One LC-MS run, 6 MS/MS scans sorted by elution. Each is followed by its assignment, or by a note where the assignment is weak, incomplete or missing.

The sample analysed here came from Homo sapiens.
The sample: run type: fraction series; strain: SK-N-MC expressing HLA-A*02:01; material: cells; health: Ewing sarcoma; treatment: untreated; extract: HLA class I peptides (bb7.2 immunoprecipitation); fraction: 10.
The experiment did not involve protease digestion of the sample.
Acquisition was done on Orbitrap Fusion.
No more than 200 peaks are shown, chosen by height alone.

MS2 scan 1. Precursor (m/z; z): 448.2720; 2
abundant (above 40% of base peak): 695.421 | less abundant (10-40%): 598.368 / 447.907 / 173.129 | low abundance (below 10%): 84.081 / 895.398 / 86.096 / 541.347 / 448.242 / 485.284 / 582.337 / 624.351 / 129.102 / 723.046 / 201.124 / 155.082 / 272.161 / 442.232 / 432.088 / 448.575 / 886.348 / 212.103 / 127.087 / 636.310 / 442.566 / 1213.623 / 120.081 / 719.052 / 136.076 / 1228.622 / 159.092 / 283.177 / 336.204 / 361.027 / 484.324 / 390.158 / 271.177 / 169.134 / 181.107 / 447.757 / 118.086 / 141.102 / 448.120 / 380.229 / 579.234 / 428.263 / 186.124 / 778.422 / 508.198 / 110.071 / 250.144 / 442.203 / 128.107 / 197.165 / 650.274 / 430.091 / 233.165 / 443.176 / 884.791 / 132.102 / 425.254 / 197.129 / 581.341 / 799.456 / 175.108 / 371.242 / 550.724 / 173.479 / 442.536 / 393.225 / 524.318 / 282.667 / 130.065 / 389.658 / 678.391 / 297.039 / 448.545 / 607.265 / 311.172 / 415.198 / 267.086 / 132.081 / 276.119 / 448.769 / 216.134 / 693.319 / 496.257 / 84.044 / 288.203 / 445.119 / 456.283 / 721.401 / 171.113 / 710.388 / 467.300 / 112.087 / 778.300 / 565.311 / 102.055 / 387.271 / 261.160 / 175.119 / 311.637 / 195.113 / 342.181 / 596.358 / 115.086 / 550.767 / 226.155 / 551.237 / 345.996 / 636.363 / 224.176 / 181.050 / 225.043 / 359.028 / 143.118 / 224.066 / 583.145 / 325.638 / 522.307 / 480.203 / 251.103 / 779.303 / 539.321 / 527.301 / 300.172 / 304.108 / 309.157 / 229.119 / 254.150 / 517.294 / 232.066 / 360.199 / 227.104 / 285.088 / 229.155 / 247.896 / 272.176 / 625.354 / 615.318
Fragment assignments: 132.10 is y(1) +L, 288.20 is y(2) +R, 387.27 is y(3) +V, 484.32 is y(4) +P, 541.35 is y(5) +G, 271.18 is y(5)++, 598.37 is y(6) +G, 695.42 is y(7) +P, 201.12 is b(2) +SI, 467.30 is y(4)-NH3, 524.32 is y(5)-NH3, 581.34 is y(6)-NH3, 678.39 is y(7)-NH3, 173.13 is a(2), 127.09 is PG-CO internal, 155.08 is PG internal, 169.13 is PV-CO internal, 197.13 is PV internal, 212.10 is PGG internal, 254.15 is GPV internal, 309.16 is PGGP internal, 311.17 is GGPV internal, 86.10 is Imm-L/I, 112.09 is Imm-R-NH3
Assignment: SIPGGPVRL (prob. 0.90)
Modified residues: none; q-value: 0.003; Species: Bos taurus; Residues whose order the peaks leave open: S1-I2

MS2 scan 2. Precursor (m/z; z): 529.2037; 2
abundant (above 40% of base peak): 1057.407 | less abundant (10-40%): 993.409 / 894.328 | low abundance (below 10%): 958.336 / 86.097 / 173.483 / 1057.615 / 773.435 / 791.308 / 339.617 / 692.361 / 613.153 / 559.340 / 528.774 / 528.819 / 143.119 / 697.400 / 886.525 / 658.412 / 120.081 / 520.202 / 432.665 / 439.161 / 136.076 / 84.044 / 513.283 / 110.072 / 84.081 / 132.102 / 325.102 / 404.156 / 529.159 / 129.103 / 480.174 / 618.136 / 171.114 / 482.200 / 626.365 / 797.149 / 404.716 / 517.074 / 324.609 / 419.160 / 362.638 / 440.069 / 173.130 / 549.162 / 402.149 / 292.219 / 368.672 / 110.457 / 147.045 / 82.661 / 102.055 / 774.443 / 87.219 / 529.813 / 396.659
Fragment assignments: nothing assigned
Assignment: no peptide assigned

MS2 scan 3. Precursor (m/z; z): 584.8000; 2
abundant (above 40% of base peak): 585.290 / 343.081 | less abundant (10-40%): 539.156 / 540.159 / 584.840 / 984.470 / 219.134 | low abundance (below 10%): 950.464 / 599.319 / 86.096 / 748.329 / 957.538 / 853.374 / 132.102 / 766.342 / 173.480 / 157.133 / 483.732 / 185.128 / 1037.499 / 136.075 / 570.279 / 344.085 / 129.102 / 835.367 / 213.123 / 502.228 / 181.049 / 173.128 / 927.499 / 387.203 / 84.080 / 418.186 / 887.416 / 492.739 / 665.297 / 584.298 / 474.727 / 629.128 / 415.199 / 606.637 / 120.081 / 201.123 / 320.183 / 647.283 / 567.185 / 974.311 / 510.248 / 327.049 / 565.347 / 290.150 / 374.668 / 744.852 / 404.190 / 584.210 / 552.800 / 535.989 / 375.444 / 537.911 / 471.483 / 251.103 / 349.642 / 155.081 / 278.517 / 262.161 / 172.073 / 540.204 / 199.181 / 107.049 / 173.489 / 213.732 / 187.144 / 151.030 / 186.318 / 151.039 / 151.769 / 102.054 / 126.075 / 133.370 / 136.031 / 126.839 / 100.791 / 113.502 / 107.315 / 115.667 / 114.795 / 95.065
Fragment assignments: 132.10 is y(1) +L, 219.13 is y(2) +S, 320.18 is y(3) +T, 570.28 is y(5) +SY, 887.42 is y(8) +PGY, 984.47 is y(9) +P, 185.13 is b(2) +AL, 599.32 is b(6), 950.46 is b(9) +SYT, 1037.50 is b(10) +S, 201.12 is y(2)-H2O, 157.13 is a(2), 415.20 is PPGY internal, 502.23 is PPGYS internal, 665.30 is PPGYSY internal, 86.10 is Imm-L/I, 136.08 is Imm-Y
Assignment: ALPPGYSYTSL (prob. 0.95)
Modified residues: none; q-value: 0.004; Species: Homo sapiens; Residues whose order the peaks leave open: A1-L2, P4-Y6, S7-Y8

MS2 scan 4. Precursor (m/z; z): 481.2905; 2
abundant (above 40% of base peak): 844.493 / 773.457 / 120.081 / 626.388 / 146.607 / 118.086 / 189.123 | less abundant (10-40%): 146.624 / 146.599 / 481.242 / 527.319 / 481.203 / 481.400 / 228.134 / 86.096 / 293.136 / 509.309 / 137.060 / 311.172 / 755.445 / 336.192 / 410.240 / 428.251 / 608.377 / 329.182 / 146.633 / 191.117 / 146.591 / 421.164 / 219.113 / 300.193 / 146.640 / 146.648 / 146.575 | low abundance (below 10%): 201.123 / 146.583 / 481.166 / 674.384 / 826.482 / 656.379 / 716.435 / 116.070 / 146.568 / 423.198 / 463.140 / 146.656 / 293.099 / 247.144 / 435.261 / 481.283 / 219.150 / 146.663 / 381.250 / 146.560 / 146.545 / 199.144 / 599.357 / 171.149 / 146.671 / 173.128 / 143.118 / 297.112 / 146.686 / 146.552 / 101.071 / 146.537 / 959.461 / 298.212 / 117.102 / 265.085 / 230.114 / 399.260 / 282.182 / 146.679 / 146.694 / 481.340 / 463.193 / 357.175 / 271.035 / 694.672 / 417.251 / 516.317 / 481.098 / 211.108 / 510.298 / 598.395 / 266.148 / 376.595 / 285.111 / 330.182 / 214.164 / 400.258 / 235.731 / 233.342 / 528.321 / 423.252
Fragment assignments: nothing assigned
Assignment: no reliable match

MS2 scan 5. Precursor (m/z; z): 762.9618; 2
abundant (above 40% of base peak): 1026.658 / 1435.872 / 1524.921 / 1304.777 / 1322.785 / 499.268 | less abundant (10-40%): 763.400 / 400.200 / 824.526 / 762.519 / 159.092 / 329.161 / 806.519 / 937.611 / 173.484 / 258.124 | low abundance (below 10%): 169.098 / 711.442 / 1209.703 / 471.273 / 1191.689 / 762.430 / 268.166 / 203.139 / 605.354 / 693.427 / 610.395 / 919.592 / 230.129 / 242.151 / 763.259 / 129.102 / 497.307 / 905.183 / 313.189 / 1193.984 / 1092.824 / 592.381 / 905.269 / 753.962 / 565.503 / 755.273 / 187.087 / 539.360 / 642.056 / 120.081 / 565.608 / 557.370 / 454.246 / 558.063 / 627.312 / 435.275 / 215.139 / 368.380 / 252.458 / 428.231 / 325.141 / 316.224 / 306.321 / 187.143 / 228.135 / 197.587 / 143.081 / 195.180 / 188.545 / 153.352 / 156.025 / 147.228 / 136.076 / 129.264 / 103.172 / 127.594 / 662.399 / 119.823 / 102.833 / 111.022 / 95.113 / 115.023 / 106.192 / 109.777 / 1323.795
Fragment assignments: 203.14 is y(2) +LA, 316.22 is y(3) +I, 1026.66 is y(10), 143.08 is b(2) +AA, 329.16 is b(3) +W, 400.20 is b(4) +A, 499.27 is b(5) +V, 1209.70 is b(12), 605.35 is b(12)++, 1322.79 is b(13) +I, 1435.87 is b(14) +L, 1191.69 is b(12)-H2O, 1304.78 is b(13)-H2O, 471.27 is a(5), 753.96 is p-H2O++, 1524.92 is p, 169.10 is PA internal, 187.14 is TI-CO internal, 215.14 is TI internal, 230.13 is AW-CO internal, 258.12 is AW internal, 268.17 is AVP internal, 428.23 is AWAV internal, 454.25 is WAVP internal, 497.31 is PAVKT internal, 610.40 is PAVKTI internal, 159.09 is Imm-W, 1323.80 is b(13) iso1
Assignment: AAWAVPAVKTITILA (prob. 0.95)
Modified residues: none; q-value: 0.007; Residues whose order the peaks leave open: P6-T12

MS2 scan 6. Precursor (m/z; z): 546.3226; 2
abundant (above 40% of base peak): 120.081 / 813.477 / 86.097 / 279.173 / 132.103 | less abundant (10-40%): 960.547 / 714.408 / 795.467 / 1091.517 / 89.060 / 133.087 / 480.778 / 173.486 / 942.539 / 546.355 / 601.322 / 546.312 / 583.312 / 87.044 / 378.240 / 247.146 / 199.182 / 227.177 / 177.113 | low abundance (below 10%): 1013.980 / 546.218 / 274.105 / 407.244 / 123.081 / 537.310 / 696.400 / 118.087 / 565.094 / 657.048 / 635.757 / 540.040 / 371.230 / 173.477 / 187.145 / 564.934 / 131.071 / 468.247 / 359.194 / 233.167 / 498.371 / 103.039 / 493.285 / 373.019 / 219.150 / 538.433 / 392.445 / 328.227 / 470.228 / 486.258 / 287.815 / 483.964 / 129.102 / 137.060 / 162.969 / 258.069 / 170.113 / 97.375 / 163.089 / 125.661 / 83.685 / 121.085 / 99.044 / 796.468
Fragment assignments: 132.10 is y(1) +I, 279.17 is y(2) +F, 378.24 is y(3) +V, 227.18 is b(2) +LL, 328.23 is b(3) +T, 601.32 is b(6) +SEG, 714.41 is b(7) +I, 813.48 is b(8) +V, 960.55 is b(9) +F, 583.31 is b(6)-H2O, 696.40 is b(7)-H2O, 795.47 is b(8)-H2O, 942.54 is b(9)-H2O, 199.18 is a(2), 219.15 is VF-CO internal, 247.15 is VF internal, 274.11 is SEG internal, 86.10 is Imm-L/I, 120.08 is Imm-F, 121.09 is Imm-F iso1, 796.47 is b(8)-H2O iso1
Assignment: LLTSEGIVFI (prob. 0.95)
Modified residues: none; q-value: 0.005; Species: Homo sapiens; Residues whose order the peaks leave open: S4-G6